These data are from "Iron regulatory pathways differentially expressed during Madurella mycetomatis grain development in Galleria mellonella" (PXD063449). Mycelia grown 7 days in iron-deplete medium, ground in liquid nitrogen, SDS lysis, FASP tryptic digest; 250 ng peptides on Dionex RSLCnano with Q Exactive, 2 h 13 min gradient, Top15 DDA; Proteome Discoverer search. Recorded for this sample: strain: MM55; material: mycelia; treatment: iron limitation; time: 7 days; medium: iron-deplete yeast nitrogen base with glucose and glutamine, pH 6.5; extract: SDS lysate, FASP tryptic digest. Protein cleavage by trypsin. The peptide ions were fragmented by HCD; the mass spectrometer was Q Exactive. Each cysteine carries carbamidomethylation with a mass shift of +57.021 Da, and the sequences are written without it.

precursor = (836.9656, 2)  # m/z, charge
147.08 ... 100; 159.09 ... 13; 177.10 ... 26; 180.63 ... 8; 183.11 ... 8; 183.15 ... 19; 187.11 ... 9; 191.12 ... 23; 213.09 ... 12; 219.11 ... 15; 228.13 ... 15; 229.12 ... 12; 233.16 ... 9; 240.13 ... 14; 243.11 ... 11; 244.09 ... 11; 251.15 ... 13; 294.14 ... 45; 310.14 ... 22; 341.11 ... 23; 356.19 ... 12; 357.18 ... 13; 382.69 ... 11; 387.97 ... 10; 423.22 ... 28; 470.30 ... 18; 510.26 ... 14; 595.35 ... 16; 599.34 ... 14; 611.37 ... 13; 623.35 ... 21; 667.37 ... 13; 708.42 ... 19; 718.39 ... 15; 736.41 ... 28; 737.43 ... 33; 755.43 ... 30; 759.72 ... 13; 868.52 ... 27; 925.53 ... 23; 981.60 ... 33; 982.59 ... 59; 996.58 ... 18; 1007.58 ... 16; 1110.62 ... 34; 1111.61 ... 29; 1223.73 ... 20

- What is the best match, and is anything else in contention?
  KEVLEGVLGANLVGFQ 0.99

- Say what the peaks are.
  147.08 is y1, 240.13 is b2-H2O, 243.11 is GAN internal, 294.14 is y2, 356.19 is LGAN internal, 470.30 is b4, 599.34 is b5, 737.43 is b7-H2O, 755.43 is b7, 868.52 is b8, 925.53 is b9, 996.58 is b10, 1110.62 is b11

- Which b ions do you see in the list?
  b4, b5, b7, b8, b9, b10 and b11.

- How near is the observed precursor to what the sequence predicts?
  Computed m/z 836.9671, giving -1.7 ppm error.

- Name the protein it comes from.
  Trehalose-phosphatase (MMYC01_201933, A0A175WCT4), residues 382 to 397.